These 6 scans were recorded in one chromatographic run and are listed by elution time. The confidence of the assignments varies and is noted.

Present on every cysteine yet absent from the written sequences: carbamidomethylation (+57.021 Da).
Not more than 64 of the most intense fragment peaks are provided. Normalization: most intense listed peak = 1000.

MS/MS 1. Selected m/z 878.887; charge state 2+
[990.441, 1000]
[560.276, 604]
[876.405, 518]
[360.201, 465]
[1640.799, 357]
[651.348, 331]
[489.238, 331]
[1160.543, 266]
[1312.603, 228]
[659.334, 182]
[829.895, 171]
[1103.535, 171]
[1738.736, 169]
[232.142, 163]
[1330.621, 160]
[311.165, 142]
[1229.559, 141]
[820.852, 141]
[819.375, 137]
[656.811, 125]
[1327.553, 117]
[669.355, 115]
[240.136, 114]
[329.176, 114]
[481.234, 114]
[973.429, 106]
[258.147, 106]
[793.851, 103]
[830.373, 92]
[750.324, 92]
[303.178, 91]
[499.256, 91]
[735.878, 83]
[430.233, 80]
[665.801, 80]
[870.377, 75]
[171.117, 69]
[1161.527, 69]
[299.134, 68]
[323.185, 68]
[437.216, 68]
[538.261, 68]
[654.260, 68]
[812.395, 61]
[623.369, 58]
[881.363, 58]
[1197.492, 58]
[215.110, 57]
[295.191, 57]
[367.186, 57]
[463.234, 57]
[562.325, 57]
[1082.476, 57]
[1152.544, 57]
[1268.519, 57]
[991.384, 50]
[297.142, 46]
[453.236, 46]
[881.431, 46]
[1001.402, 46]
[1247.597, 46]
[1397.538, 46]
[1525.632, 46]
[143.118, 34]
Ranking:
  GISATS[+79.9663]GINGCVAEGAGR (98%)
Calculated monoisotopic mass: 1755.7611 Da; Matched intensity: 67%; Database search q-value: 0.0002; Residues the ladder does not order: G1-I2, G17-R18
Labelled peaks: 143.118 = a2 | 215.110 = y2-NH3 | 232.142 = y2 | 240.136 = b3-H2O | 258.147 = b3 | 303.178 = y3 | 329.176 = b4 | 360.201 = y4 | 430.233 = b5 | 489.238 = y5 | 499.256 = b6-H3PO4 | 560.276 = y6 | 654.260 = b7 | 659.334 = y7 | 665.801 = y14-H3PO4++ | 669.355 = b8-H3PO4 | 750.324 = y15++ | 793.851 = y16++ | 819.375 = y8 | 829.895 = p-H3PO4++ | 870.377 = p-NH3++ | 876.405 = y9 | 881.363 = b9 | 973.429 = y10-NH3 | 990.441 = y10 | 1103.535 = y11 | 1160.543 = y12 | 1197.492 = b12 | 1229.559 = y13-H3PO4 | 1268.519 = b13 | 1327.553 = y13 | 1330.621 = y14-H3PO4 | 1525.632 = b16

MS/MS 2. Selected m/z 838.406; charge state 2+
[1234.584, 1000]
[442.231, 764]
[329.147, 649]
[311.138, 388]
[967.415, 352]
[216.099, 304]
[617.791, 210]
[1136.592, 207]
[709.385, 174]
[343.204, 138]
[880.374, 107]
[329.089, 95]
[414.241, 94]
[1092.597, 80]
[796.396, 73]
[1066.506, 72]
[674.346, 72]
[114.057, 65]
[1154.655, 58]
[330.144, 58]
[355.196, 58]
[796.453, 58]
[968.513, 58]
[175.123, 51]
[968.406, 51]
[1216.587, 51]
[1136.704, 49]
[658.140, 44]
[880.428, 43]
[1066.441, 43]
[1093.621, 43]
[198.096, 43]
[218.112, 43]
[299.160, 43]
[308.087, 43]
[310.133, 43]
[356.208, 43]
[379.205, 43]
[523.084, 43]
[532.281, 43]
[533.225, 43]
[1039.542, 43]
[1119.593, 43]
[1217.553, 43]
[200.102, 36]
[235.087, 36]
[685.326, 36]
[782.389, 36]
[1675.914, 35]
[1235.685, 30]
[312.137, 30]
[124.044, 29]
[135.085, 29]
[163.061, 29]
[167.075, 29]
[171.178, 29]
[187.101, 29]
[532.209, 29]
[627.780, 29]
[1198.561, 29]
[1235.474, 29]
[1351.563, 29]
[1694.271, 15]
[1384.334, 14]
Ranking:
  [+42.0106]-ASQIPAVSPATTS[+79.9663]PAR (50%)
  [+42.0106]-ASQIPAVS[+79.9663]PATTSPAR (30%)
  [+42.0106]-ASQIPAVSPATT[+79.9663]SPAR (5%)
Too few site-determining ions to place the modification firmly.
Labelled peaks (first sequence): 114.057 = b1 | 216.099 = internal SQ | 311.138 = b3-H2O | 329.147 = b3 | 343.204 = y3 | 355.196 = internal PAVS | 442.231 = b4 | 617.791 = y12++ | 674.346 = y13++ | 709.385 = b7 | 967.415 = y9 | 968.513 = y10-H3PO4 | 1039.542 = y11-H3PO4 | 1066.506 = y10 | 1136.592 = y12-H3PO4 | 1216.587 = y12-H2O | 1217.553 = y12-NH3 | 1234.584 = y12

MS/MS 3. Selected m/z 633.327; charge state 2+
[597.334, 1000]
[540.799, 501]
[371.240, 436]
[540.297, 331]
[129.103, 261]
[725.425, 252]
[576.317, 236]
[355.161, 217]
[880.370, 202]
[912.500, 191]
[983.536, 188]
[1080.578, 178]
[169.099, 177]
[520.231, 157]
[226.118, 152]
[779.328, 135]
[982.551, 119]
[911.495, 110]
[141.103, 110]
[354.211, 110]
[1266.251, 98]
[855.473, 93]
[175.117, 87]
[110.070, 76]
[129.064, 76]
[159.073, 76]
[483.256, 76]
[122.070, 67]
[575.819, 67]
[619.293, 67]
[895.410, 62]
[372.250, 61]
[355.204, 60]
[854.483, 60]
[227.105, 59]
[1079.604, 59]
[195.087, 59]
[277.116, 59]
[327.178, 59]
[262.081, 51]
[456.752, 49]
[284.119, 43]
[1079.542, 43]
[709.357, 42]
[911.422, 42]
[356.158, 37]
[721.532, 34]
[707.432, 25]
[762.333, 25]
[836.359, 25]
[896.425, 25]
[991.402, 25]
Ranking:
  DAPAGEKPEPVR (99%)
Calculated monoisotopic mass: 1264.6412 Da; Matched intensity: 53%; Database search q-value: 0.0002; Residues the ladder does not order: P8-E9, P10-V11
Labelled peaks: 141.103 = internal AP-CO | 159.073 = a2 | 169.099 = internal AP | 175.117 = y1 | 226.118 = internal PAG | 227.105 = internal PE | 284.119 = b3 | 354.211 = y3-NH3 | 355.161 = b4 | 371.240 = y3 | 483.256 = y4-NH3 | 540.297 = y10++ | 575.819 = y11++ | 597.334 = y5 | 707.432 = y6-H2O | 725.425 = y6 | 854.483 = y7 | 895.410 = b9 | 911.495 = y8 | 982.551 = y9 | 1079.604 = y10

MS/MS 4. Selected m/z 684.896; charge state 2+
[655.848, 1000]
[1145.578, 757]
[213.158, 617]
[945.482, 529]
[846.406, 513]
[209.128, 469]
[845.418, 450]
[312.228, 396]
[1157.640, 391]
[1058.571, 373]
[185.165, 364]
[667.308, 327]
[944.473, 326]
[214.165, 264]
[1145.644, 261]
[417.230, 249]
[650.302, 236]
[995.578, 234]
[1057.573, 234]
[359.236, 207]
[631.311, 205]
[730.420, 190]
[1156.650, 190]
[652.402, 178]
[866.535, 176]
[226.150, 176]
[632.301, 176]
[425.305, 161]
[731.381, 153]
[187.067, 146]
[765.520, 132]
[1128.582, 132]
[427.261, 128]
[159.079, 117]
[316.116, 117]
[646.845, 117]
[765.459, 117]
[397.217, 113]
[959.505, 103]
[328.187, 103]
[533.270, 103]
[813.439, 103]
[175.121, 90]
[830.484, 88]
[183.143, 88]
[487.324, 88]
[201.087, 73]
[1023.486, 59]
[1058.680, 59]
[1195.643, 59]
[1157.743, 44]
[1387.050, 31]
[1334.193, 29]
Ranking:
  LVVIVDVVDQNR (99%)
Calculated monoisotopic mass: 1367.7773 Da; Matched intensity: 26%; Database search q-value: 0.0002; Residues the ladder does not order: L1-V2, D6-V7, V8-N11
Labelled peaks: 175.121 = y1 | 185.165 = a2 | 213.158 = b2 | 312.228 = b3 | 328.187 = internal IVD | 425.305 = b4 | 631.311 = y5 | 845.418 = y7 | 944.473 = y8 | 1057.573 = y9 | 1156.650 = y10

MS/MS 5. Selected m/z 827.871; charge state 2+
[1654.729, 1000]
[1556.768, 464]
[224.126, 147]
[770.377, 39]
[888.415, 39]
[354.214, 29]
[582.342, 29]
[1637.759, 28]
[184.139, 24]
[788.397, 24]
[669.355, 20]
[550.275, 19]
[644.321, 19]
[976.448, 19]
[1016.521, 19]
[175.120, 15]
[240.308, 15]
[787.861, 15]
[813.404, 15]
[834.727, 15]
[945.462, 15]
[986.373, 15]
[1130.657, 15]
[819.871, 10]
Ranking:
  S[+79.9663]NSRNAFESPNPVR (55%)
  SNS[+79.9663]RNAFESPNPVR (30%)
Too few site-determining ions to place the modification firmly.
Labelled peaks (first sequence): 175.120 = y1 | 354.214 = y3-NH3 | 582.342 = y5 | 669.355 = y6 | 945.462 = y8 | 986.373 = b8 | 1016.521 = y9 | 1654.729 = p

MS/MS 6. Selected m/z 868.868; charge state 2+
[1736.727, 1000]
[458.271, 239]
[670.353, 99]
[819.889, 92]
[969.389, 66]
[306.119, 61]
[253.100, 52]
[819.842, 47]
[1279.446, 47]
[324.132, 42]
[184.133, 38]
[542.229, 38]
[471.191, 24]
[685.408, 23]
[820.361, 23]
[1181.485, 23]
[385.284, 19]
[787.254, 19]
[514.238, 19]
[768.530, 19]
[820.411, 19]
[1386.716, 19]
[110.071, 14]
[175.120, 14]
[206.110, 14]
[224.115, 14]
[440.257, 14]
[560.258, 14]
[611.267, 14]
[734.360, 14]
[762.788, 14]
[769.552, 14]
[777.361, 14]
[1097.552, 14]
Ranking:
  HDAFASGEAT[+79.9663]PDPSVR (60%)
  HDAFAS[+79.9663]GEATPDPSVR (30%)
Too few site-determining ions to place the modification firmly.
Labelled peaks (first sequence): 110.071 = immonium H | 175.120 = y1 | 306.119 = b3-H2O | 324.132 = b3 | 440.257 = y4-H2O | 458.271 = y4 | 471.191 = b4 | 514.238 = a5 | 542.229 = b5 | 611.267 = b6-H2O | 670.353 = y6 | 819.889 = p-H3PO4++ | 969.389 = b10-H3PO4 | 1181.485 = b12-H3PO4 | 1279.446 = b12 | 1736.727 = p

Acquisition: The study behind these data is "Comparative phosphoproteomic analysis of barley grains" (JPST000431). The study asks how abscisic acid signalling through protein phosphorylation changes during after-ripening, when barley seed dormancy is lost. Phosphoproteomes of embryos from barley grains were compared. Conditions of this sample: organism: Hordeum vulgare; material: seed embryo; extract: phosphopeptide enrichment (HAMMOC). Digestion of the proteins employed trypsin. Mass spectrometer used: TripleTOF 5600.